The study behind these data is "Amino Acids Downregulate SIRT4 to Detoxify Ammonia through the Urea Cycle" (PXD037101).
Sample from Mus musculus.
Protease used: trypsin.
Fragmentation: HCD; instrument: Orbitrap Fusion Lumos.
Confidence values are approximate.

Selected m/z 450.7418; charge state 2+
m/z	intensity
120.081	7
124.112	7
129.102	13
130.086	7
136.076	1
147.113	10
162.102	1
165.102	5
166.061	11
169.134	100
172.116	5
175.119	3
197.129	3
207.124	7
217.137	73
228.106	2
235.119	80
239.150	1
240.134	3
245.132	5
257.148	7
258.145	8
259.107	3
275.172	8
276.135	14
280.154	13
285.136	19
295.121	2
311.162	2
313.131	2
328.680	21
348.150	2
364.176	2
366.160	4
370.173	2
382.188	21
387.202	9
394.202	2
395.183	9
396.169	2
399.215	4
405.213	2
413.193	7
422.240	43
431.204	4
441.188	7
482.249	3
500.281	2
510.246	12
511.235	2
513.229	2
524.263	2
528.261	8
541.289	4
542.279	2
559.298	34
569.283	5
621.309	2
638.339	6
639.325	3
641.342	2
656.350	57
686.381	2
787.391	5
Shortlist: {"IMPHFQK": 0.99}
Modifications: none
Chemical formula: C42H65N11O9S
Matched intensity: 67%
Bonds covered: 6 of 6
From protein: Protein disulfide-isomerase A5 (Pdia5, Q921X9)
Position in protein: 186-192
Species: Mus musculus
Precursor neutral mass: 899.469 Da
Order not fixed by the main ion series: none
Interpreted peaks: {"immonium F": 120.081, "y1-18": 129.102, "y1-17": 130.086, "y1": 147.113, "int. PH-28": 207.124, "a2": 217.137, "int. PH": 235.119, "b2": 245.132, "y2-17": 258.145, "y2": 275.172, "int. FQ": 276.135, "y4^2+": 280.154, "int. HF": 285.136, "y5^2+": 328.680, "int. MPH": 366.160, "int. PHF": 382.188, "y6^2+": 394.202, "y3-17": 405.213, "int. HFQ": 413.193, "y3": 422.240, "int. PHFQ": 510.246, "int. MPHF": 513.229, "y4-18": 541.289, "y4": 559.298, "y5-17": 639.325, "y5": 656.350, "y6": 787.391}